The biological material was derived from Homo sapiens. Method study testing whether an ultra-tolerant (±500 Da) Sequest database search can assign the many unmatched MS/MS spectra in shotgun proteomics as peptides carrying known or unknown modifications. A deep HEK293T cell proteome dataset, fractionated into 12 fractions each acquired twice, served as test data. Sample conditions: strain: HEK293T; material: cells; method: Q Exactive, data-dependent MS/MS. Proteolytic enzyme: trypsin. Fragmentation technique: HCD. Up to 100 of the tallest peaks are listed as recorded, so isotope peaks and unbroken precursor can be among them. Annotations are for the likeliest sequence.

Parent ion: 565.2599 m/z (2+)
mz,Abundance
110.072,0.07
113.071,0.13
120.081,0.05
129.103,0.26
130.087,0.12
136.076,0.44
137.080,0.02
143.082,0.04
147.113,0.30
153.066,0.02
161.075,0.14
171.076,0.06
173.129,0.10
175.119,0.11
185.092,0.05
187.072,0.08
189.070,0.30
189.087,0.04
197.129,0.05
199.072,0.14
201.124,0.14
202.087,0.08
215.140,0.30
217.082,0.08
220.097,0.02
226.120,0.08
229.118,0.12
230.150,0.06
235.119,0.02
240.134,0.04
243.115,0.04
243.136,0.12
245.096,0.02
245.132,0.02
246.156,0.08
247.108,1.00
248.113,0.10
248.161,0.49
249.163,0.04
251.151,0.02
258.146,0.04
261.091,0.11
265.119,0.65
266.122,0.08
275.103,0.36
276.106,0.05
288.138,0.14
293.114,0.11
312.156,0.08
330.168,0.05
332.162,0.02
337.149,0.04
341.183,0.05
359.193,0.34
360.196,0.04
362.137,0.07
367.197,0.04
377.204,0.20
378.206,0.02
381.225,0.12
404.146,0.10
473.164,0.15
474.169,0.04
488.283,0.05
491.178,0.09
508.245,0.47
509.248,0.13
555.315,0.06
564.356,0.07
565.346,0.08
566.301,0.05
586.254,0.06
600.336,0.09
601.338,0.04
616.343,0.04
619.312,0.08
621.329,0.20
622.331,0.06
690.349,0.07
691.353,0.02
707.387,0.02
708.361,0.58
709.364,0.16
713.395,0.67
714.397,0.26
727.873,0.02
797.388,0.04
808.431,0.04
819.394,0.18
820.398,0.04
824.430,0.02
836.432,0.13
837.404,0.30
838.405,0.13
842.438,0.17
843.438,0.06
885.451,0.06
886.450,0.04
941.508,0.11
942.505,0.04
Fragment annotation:
- y1-18, 129.103
- y1-17, 130.087
- imm. Y, 136.076
- imm. Y 13C, 137.080
- y1, 147.113
- int SL-28, 173.129
- int ES-28, 189.087
- int ES-18, 199.072
- int SL, 201.124
- int ES, 217.082
- y2-18, 230.150
- int LM, 245.132
- y2, 248.161
- y2 13C, 249.163
- int ME, 261.091
- a2, 265.119
- a2 13C, 266.122
- b2-18, 275.103
- b2-18 13C, 276.106
- b2, 293.114
- int ESL-18, 312.156
- int ESL, 330.168
- int SLM, 332.162
- y3-18, 359.193
- y3-18 13C, 360.196
- int MET, 362.137
- y3, 377.204
- y3 13C, 378.206
- b3-18, 404.146
- b4-18, 491.178
- y4, 508.245
- y4 13C, 509.248
- y5, 621.329
- y5 13C, 622.331
- y6-18, 690.349
- y6-18 13C, 691.353
- y6, 708.361
- y6 13C, 709.364
- y7-18, 819.394
- y7-18 13C, 820.398
- y7, 837.404
- y7 13C, 838.405
Possible sequences:
* EYESLMETK (prob. 0.99)
PTMs: none
Formula: C48H76N10O19S
Theoretical neutral mass: 1128.5009 Da
Share of listed intensity explained: 53%
Protein's organism: Homo sapiens
Neutral mass: 1128.505 Da
Order not fixed by the main ion series: E1-Y2